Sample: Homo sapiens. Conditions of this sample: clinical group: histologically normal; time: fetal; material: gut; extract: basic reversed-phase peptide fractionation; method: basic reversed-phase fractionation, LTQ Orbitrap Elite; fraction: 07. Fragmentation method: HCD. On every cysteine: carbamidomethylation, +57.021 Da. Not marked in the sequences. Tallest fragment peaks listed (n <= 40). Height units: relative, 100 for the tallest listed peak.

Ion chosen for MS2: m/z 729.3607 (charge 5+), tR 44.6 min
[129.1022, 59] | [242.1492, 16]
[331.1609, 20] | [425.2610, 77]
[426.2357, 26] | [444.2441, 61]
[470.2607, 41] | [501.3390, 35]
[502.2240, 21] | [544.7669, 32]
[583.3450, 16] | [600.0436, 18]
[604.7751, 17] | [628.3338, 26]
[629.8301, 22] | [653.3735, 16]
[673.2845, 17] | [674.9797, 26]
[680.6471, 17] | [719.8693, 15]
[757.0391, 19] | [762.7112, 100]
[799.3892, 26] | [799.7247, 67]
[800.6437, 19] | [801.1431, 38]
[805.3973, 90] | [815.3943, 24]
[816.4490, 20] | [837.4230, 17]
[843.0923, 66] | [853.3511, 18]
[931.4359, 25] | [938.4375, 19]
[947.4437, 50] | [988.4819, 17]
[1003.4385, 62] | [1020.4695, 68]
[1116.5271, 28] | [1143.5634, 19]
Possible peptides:
1) SDKLPEEM[+15.9949]GLLQGSSGDKRAPGDQGEKYIDLRH: 90%
Monoisotopic mass: 3641.7744 Da
Precursor error: -2.0 ppm
Cleavages seen: 11 of 32
Source protein: Cell surface glycoprotein MUC18 (MCAM, P43121)
Organism: Homo sapiens
Measured neutral mass: 3641.767 Da
Order not fixed by the main ion series: S1-K3, P5-E7, M8-G9, G13-D17, K18-D23, Q24-Y28, I29-D30, L31-H33
Labelled peaks: 242.15 = int LQ; 331.16 = b3; 425.26 = y3; 426.24 = b4-H2O; 444.24 = b4; 502.22 = b9++; 628.33 = y16+++; 629.83 = y10++; 653.37 = y5; 673.28 = int PEEM[+15.9949]GL; 762.71 = y21+++; 799.39 = b7; 805.40 = y22+++; 843.09 = y23+++; 1003.44 = b9; 1116.53 = b10; 1143.56 = y21++